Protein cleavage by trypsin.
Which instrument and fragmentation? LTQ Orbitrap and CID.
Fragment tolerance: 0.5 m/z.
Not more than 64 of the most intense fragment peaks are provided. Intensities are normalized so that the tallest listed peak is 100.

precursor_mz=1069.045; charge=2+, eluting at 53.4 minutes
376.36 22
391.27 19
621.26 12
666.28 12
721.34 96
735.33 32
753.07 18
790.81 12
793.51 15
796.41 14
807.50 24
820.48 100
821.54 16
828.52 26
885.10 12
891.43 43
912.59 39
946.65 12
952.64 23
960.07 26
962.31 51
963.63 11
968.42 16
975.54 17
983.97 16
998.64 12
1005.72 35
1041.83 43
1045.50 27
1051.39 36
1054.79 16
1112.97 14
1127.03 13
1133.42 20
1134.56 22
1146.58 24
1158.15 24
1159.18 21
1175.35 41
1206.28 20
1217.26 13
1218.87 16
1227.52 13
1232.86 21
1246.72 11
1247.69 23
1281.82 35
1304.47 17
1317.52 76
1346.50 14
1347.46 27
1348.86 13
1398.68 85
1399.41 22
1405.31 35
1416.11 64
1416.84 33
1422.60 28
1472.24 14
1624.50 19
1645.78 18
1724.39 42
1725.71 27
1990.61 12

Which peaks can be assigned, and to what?
m/z 721.34: y6
m/z 820.48: y7 +V
m/z 891.43: y8 +A
m/z 962.31: y9 +A
m/z 1146.58: y11 +AL
m/z 1346.50: y13 +EA
m/z 1175.35: b11
m/z 1246.72: b12 +A
m/z 1317.52: b13 +A
m/z 1416.84: b14 +V
m/z 1645.78: b16 +TQ
m/z 1045.50: b10-NH3
m/z 1398.68: b14-H2O
m/z 821.54: y7 iso1

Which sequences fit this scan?
1. LADLTNYEAALAAVTQDMVK, 99%

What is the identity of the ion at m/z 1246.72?
The m/z 1246.72 peak is b12, meaning the first 12 residues (LADLTNYEAALA), charge 1+.

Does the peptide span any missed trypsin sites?
None.

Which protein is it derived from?
Clostridial hydrophobic W (ACWI_24900, A0A1F2PGL4, Acetobacterium wieringae), residues 300 to 319 (not unique: other genes encoding it, 1).